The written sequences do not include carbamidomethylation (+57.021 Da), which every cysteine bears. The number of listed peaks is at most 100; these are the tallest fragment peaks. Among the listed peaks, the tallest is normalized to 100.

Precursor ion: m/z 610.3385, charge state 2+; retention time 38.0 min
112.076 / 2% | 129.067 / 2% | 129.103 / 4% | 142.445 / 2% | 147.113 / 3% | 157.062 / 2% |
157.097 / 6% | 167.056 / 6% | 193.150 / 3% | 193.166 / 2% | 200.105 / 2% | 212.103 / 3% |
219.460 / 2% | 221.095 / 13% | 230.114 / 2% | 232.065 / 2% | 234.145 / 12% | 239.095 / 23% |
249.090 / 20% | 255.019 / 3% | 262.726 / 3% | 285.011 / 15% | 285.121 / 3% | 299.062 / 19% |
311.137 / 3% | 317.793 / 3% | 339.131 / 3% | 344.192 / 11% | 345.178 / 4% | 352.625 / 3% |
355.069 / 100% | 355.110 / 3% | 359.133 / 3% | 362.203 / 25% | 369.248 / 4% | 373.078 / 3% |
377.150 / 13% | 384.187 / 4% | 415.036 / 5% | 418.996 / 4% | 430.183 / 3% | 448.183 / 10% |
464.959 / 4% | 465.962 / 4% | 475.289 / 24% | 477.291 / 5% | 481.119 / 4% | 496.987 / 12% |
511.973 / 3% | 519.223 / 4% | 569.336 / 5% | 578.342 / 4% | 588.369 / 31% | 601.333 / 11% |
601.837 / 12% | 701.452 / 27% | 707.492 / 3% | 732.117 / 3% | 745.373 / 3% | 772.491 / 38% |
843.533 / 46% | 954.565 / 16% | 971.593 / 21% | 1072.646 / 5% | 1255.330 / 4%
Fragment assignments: y1 +K at 147.113 | y2 +S at 234.145 | y3 +Q at 362.203 | y4 +I at 475.289 | y5 +L at 588.369 | y6 +I at 701.452 | y7 +A at 772.491 | y8 +A at 843.533 | y9 +Q at 971.593 | y10 +T at 1072.646 | b2 +M[+15.9949]T at 249.090 | b3 +Q at 377.150 | b4 +A at 448.183 | b5 +A at 519.223 | y1-H2O at 129.103 | y3-H2O at 344.192 | y3-NH3 at 345.178 | y9-NH3 at 954.565 | y9-H2O^2 at 477.291 | b3-H2O at 359.133 | b4-CH4SO at 384.187 | b4-H2O at 430.183 | a2 at 221.095 | precursor-CH4SO^2 at 578.342 | precursor-H2O^2 at 601.333 | precursor-NH3^2 at 601.837 | internal TQ-H2O at 212.103 | internal TQ at 230.114 | internal AAIL at 369.248
Shortlist: {"M[+15.9949]TQAAILIQSK": "99%"}
Precursor mass error: -1.4 ppm
Bond coverage: 10 of 10
Measured neutral mass: 1218.662 Da

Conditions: Organism: Homo sapiens. The protease used was trypsin. Fragmentation method: HCD.